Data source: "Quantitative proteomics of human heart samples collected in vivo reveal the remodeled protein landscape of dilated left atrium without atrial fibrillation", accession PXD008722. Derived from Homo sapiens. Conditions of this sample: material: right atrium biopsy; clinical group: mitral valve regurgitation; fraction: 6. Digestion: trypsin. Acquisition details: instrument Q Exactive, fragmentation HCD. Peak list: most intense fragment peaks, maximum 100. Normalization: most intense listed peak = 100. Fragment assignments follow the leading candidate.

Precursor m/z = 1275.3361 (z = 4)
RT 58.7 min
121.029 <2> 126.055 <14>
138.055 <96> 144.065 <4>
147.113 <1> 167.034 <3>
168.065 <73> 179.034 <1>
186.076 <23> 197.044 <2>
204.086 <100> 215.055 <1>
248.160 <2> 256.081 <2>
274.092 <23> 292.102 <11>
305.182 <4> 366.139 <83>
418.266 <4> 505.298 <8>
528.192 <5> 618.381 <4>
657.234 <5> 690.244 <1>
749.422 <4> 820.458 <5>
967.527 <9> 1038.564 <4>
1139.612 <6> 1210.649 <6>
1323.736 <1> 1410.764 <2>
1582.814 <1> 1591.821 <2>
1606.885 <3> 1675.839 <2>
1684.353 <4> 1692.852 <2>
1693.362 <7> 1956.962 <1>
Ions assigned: -
Sequence: no confident match
Measured neutral mass: 5097.315 Da